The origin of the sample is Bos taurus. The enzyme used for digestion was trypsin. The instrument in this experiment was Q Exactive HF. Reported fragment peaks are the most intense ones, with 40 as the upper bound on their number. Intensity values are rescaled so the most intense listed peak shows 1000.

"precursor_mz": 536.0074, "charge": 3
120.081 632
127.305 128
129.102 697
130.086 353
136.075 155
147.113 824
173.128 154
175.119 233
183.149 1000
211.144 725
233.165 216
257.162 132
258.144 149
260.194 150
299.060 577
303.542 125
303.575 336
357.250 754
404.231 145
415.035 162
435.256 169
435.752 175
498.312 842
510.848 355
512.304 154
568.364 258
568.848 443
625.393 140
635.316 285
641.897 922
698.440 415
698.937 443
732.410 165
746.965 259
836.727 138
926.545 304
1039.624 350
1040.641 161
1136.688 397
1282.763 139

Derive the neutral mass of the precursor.
Applying (m/z − 1.00728) × 3 yields 1605.000 Da.

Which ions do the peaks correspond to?
- y1, 147.11
- y2, 260.19
- y3, 357.25
- y9^2, 510.85
- y10^2, 568.36
- y11^2, 641.90
- y12^2, 698.44
- y13^2, 746.97
- y13^3, 498.31
- b2, 211.14
- b8, 926.55
- b9^2, 512.30
- b10, 1136.69
- b10^2, 568.85
- b11^2, 625.39
- y1-18, 129.10
- y1-17, 130.09
- a2, 183.15
- Imm-F, 120.08
- y12^2+i, 698.94

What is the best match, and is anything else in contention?
LPLFDAIRPLIPLK 0.99